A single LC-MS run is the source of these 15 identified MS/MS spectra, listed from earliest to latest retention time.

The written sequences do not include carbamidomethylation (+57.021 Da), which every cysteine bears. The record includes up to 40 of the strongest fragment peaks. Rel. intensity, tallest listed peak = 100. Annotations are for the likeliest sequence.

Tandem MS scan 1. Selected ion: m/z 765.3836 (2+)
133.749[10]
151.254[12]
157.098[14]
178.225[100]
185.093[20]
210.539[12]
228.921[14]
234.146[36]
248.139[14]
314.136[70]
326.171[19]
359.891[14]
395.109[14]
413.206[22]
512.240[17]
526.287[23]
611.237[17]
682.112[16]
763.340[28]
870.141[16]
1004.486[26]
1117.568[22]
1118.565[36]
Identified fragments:
m/z 157.098: a2
m/z 185.093: b2
m/z 234.146: y2
m/z 314.136: b3
m/z 326.171: int. PEV
m/z 413.206: b4
m/z 512.240: y4
m/z 526.287: b5
m/z 763.340: y6
m/z 1004.486: y8
m/z 1117.568: y9
Ranked matches:
1) SPEVLLQHNYDSK [near certain]
Mass error: +0.3 ppm
Matched intensity: 52%
Bond coverage: 7 of 12
Protein match: Serine/threonine protein kinase, putative (PBANKA_1306900, A0A509AP72)
Species: Plasmodium berghei

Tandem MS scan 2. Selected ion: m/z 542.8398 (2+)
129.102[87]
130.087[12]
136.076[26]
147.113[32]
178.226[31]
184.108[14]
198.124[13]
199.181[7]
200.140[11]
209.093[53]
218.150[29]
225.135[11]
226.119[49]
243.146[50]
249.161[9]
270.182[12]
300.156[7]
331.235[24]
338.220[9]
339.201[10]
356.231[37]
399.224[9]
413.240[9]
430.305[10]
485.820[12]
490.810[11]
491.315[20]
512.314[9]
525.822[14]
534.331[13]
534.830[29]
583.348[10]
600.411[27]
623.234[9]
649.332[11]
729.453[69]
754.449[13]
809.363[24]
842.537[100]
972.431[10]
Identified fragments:
m/z 129.102: y1-H2O
m/z 130.087: y1-NH3
m/z 147.113: y1
m/z 200.140: y2-H2O
m/z 218.150: y2
m/z 225.135: b2-H2O
m/z 226.119: b2-NH3
m/z 243.146: b2
m/z 270.182: int. GLV
m/z 300.156: int. IEG
m/z 331.235: y3
m/z 338.220: b3-H2O
m/z 339.201: b3-NH3
m/z 356.231: b3
m/z 399.224: int. EGLV
m/z 413.240: int. IEGL
m/z 430.305: y4
m/z 485.820: y9(2+)
m/z 534.331: precursor-NH3(2+)
m/z 600.411: y6
m/z 729.453: y7
m/z 754.449: b7
m/z 842.537: y8
Ranked matches:
1) NKIEGLVLAK [near certain]
Mass error: -0.1 ppm
Matched intensity: 68%
Bond coverage: 8 of 9
Protein match: Phosphoglycerate mutase, putative (PBANKA_0408400, A0A509AGA8)
Species: Plasmodium berghei

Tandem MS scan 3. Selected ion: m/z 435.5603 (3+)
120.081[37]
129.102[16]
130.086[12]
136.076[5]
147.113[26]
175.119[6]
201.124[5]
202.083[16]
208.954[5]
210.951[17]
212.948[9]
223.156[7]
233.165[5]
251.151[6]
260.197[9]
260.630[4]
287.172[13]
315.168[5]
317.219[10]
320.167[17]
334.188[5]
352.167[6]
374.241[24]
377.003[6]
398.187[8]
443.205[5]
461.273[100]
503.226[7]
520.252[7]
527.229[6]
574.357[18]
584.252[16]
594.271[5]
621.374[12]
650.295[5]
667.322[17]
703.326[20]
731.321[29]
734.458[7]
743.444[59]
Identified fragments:
m/z 120.081: immonium F
m/z 129.102: y1-H2O
m/z 130.086: y1-NH3
m/z 147.113: y1
m/z 201.124: int. IS
m/z 202.083: int. SGG
m/z 223.156: int. LH-CO
m/z 251.151: int. LH
m/z 260.197: y2
m/z 315.168: int. ISGG
m/z 317.219: y3
m/z 334.188: b3-CH4SO
m/z 374.241: y4
m/z 398.187: b3
m/z 461.273: y5
m/z 520.252: b5-CH4SO
m/z 527.229: b4
m/z 574.357: y6
m/z 584.252: b5
m/z 667.322: b6-CH4SO
m/z 703.326: a6
m/z 731.321: b6
Ranked matches:
1) M[+15.9949]LHEGFISGGLK [near certain]
Mass error: -0.3 ppm
Matched intensity: 68%
Bond coverage: 9 of 11
Protein match: LCCL domain-containing protein (PBANKA_1035200, A0A509ANB6)
Species: Plasmodium berghei

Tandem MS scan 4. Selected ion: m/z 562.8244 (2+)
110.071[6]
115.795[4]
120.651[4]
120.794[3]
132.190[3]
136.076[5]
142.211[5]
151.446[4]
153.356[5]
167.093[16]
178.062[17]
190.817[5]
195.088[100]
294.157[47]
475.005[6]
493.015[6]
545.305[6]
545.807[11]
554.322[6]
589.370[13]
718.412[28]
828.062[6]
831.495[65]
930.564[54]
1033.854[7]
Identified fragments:
m/z 110.071: immonium H
m/z 167.093: a2
m/z 195.088: b2
m/z 294.157: b3
m/z 589.370: y5
m/z 718.412: y6
m/z 831.495: y7
m/z 930.564: y8
Ranked matches:
1) GHVLESIITR [very likely]
Mass error: -0.6 ppm
Matched intensity: 76%
Bond coverage: 4 of 9
Protein match: Pre-mRNA-splicing helicase BRR2, putative (PBANKA_0522900, A0A509AGZ0)
Species: Plasmodium berghei

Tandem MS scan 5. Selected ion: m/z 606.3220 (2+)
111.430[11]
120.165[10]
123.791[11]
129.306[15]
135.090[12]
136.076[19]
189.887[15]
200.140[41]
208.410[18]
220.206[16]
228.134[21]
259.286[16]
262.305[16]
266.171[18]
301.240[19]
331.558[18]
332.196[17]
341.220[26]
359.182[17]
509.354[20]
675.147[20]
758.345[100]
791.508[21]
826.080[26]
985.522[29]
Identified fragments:
m/z 200.140: a2
m/z 228.134: b2
m/z 341.220: b3
m/z 758.345: y6
Ranked matches:
1) NILIPNEENR [very likely]
Mass error: -1.0 ppm
Matched intensity: 34%
Bond coverage: 3 of 9
Protein match: Armadillo repeat protein, putative (PBANKA_0826600, A0A509AHQ0)
Species: Plasmodium berghei

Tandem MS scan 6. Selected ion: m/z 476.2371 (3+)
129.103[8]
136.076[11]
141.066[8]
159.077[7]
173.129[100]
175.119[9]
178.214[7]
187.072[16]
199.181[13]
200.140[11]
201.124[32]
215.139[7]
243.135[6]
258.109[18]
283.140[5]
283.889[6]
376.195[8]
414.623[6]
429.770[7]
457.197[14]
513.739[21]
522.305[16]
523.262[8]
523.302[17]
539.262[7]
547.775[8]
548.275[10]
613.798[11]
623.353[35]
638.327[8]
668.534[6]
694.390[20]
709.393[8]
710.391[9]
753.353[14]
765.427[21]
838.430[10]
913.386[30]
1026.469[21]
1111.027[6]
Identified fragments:
m/z 136.076: immonium Y
m/z 173.129: a2
m/z 175.119: y1
m/z 201.124: b2
m/z 457.197: y7(2+)
m/z 513.739: y8(2+)
m/z 523.302: y4
m/z 613.798: y10(2+)
m/z 638.327: y5
m/z 753.353: y6
m/z 913.386: y7
m/z 1026.469: y8
Ranked matches:
1) SLSILCDDGKYR [near certain]
Mass error: -1.9 ppm
Matched intensity: 49%
Bond coverage: 7 of 11
Protein match: non-specific serine/threonine protein kinase (PBANKA_0203100, A0A509AJF9)
Species: Plasmodium berghei
Looks chimeric with: ADAATSFLR (2+, m/z 476.25): b2 187.072, b3 258.109, y4 522.305, y5 623.353, y6 694.390, y7 765.427

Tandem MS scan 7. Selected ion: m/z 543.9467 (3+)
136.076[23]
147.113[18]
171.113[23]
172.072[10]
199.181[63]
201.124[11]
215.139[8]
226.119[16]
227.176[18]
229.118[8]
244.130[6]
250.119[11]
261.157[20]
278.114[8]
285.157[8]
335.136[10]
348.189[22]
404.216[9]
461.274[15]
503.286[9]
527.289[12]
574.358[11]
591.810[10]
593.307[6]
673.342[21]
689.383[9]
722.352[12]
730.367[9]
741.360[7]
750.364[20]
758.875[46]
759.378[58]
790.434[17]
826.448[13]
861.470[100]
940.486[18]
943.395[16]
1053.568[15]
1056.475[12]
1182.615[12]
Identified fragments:
m/z 136.076: immonium Y
m/z 147.113: y1
m/z 171.113: b2
m/z 172.072: int. GN
m/z 199.181: int. IL-CO
m/z 201.124: int. LS
m/z 227.176: int. IL
m/z 229.118: int. DI
m/z 244.130: y2-NH3
m/z 250.119: int. NY-CO
m/z 261.157: y2
m/z 278.114: int. NY
m/z 285.157: b3
m/z 335.136: int. GNY
m/z 348.189: y3
m/z 461.274: y4
m/z 527.289: y9(2+)
m/z 574.358: y5
m/z 591.810: y10(2+)
m/z 673.342: y11(2+)
m/z 689.383: y6
m/z 730.367: y12(2+)
m/z 750.364: y13-NH3(2+)
m/z 758.875: y13(2+)
m/z 759.378: y13(2+) isotope
m/z 826.448: y7
m/z 940.486: y8
m/z 1053.568: y9
m/z 1056.475: b9
m/z 1182.615: y10
Ranked matches:
1) IGNYELNHDILSNK [near certain]
Mass error: +1.5 ppm
Matched intensity: 73%
Bond coverage: 13 of 13
Protein match: inositol-3-phosphate synthase (PBANKA_1111400, A0A509ANT7)
Species: Plasmodium berghei

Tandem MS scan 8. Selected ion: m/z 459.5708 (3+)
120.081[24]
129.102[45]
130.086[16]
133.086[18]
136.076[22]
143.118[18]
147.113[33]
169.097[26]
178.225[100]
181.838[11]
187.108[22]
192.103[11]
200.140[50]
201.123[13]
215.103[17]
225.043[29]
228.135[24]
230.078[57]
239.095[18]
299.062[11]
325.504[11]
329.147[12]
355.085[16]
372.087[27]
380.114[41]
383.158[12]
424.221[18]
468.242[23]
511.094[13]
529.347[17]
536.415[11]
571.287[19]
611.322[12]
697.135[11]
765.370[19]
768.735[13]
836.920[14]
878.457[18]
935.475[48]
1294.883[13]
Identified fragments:
m/z 120.081: immonium F
m/z 129.102: y1-H2O
m/z 130.086: y1-NH3
m/z 136.076: immonium Y
m/z 147.113: y1
m/z 187.108: a2
m/z 215.103: b2
m/z 228.135: int. GLG
m/z 329.147: b3
m/z 424.221: y3
m/z 468.242: y8(2+)
m/z 571.287: y4
m/z 765.370: y6
m/z 878.457: y7
m/z 935.475: y8
Ranked matches:
1) VDNIGLGHFYNK [near certain]
Mass error: +1.5 ppm
Matched intensity: 39%
Bond coverage: 8 of 11
Protein match: HECT-type E3 ubiquitin transferase (PBANKA_0928700, A0A509AQ31)
Species: Plasmodium berghei

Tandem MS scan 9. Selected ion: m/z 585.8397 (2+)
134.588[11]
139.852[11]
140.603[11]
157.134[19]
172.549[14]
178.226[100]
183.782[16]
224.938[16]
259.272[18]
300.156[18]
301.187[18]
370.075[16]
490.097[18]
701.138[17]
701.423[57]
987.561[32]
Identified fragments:
m/z 157.134: a2
m/z 300.156: b3
m/z 301.187: y3
m/z 701.423: y7
Ranked matches:
1) LADAVSVTLGPK [very likely]
Mass error: -0.6 ppm
Matched intensity: 29%
Bond coverage: 3 of 11
Protein match: Heat shock protein 60, putative (PBANKA_1214000, A0A509AM17)
Species: Plasmodium berghei

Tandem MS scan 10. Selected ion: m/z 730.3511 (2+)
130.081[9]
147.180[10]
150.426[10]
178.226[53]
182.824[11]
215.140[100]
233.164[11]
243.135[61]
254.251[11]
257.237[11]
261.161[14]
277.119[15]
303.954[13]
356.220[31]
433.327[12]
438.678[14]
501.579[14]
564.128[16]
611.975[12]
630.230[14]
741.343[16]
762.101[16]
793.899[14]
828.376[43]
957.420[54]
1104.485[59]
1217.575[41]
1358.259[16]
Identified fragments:
m/z 215.140: a2
m/z 233.164: int. LF-CO
m/z 243.135: b2
m/z 261.161: int. LF
m/z 277.119: int. FE
m/z 356.220: b3
m/z 741.343: y6
m/z 828.376: y7
m/z 957.420: y8
m/z 1104.485: y9
m/z 1217.575: y10
Ranked matches:
1) EILFESDQTYSK [very likely]
Mass error: -0.1 ppm
Matched intensity: 63%
Bond coverage: 5 of 11
Protein match: Calpain catalytic domain-containing protein (PBANKA_1335100, A0A509AX61)
Species: Plasmodium berghei

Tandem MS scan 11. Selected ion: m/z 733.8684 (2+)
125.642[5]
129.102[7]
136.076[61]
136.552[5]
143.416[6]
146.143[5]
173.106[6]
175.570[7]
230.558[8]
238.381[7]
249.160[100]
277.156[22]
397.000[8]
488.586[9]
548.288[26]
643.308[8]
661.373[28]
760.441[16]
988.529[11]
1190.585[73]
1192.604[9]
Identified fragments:
m/z 129.102: y1-H2O
m/z 136.076: immonium Y
m/z 249.160: a2
m/z 277.156: b2
m/z 548.288: y4
m/z 661.373: y5
m/z 760.441: y6
m/z 988.529: y8
m/z 1190.585: y10
Ranked matches:
1) YISDNNVICQLK [very likely]
Mass error: -0.9 ppm
Matched intensity: 81%
Bond coverage: 5 of 11
Protein match: TOG domain-containing protein (PBANKA_1337500, A0A509AS96)
Species: Plasmodium berghei

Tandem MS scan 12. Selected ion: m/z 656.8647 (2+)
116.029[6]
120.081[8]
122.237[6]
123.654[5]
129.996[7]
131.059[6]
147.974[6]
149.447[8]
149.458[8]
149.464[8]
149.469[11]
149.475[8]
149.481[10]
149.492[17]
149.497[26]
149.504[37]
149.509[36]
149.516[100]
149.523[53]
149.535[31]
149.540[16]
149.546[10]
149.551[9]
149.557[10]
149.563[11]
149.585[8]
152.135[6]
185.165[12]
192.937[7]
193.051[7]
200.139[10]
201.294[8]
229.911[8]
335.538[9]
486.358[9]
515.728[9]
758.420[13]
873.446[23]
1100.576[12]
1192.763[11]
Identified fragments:
m/z 185.165: a2
m/z 758.420: y6
m/z 873.446: y7
m/z 1100.576: y9
Ranked matches:
1) IVNIDNIENIR [very likely]
Mass error: +0.1 ppm
Matched intensity: 10%
Bond coverage: 3 of 10
Protein match: Uncharacterized protein (PBANKA_0910000, A0A509ALD7)
Species: Plasmodium berghei

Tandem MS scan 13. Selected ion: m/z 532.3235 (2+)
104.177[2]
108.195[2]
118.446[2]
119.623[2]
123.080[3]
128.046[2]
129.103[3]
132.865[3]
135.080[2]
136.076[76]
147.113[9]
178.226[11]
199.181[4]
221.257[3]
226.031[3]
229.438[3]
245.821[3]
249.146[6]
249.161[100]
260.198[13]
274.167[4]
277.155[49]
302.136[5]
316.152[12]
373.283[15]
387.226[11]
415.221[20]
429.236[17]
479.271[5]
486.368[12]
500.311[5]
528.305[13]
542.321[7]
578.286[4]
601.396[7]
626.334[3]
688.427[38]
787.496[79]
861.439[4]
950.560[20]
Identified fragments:
m/z 129.103: y1-H2O
m/z 136.076: immonium Y
m/z 147.113: y1
m/z 249.161: a2
m/z 260.198: y2
m/z 277.155: b2
m/z 302.136: int. VSD
m/z 316.152: int. SDI
m/z 373.283: y3
m/z 415.221: int. VSDI
m/z 429.236: int. SDII
m/z 486.368: y4
m/z 578.286: b5
m/z 601.396: y5
m/z 688.427: y6
m/z 787.496: y7
m/z 950.560: y8
Ranked matches:
1) LYVSDIIIK [near certain]
Mass error: -0.0 ppm
Matched intensity: 82%
Bond coverage: 8 of 8
Protein match: DNA-directed RNA polymerase subunit beta (PBANKA_0913800, A0A509AJN6)
Species: Plasmodium berghei

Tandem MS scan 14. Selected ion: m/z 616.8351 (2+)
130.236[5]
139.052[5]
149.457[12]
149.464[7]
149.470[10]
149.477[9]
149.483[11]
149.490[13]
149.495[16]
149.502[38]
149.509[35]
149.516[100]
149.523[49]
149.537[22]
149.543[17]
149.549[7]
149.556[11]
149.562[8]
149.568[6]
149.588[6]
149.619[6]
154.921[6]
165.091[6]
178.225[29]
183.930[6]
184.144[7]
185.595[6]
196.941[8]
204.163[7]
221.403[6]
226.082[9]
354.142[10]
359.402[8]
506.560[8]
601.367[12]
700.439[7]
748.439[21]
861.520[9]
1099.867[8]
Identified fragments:
m/z 226.082: b2-H2O
m/z 354.142: b3-H2O
m/z 601.367: y5
m/z 748.439: y6
m/z 861.520: y7
Ranked matches:
1) ENQLFNNLLK [very likely]
Mass error: -0.4 ppm
Matched intensity: 11%
Bond coverage: 3 of 9
Protein match: Dynein heavy chain, putative (PBANKA_0214000, A0A509ADV1)
Species: Plasmodium berghei

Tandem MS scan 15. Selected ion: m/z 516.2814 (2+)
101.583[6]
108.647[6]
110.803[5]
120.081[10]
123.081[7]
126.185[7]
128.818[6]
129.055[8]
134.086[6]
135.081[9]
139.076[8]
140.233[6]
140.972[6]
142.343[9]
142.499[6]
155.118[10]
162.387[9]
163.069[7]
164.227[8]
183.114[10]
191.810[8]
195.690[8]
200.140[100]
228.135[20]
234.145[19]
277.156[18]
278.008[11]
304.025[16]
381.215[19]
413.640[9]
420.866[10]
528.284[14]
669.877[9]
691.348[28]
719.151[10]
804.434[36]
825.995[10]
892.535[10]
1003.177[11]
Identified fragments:
m/z 120.081: immonium F
m/z 200.140: a2
m/z 228.135: b2
m/z 234.145: y2
m/z 277.156: int. IY
m/z 381.215: y3
m/z 528.284: y4
m/z 691.348: y5
m/z 804.434: y6
Ranked matches:
1) NIIYFFSK [near certain]
Mass error: -0.5 ppm
Matched intensity: 51%
Bond coverage: 5 of 7
Protein match: Sel1 repeat-containing protein, putative (PBANKA_0301900, A0A509ABY4)
Species: Plasmodium berghei

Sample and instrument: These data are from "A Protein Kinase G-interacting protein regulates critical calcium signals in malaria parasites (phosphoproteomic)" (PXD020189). The sample was sourced from Plasmodium berghei ANKA. Proteins separated by SDS-PAGE, 180-220 kDa band excised, in-gel trypsin digestion, TiO2 then Fe-NTA phosphopeptide enrichment; nanoLC C18 90 min gradient, Orbitrap Fusion Lumos DDA with HCD. Sample details: strain: ANKA. The peptides come from proteins digested with trypsin. What were the spectra measured on? Orbitrap Fusion Lumos.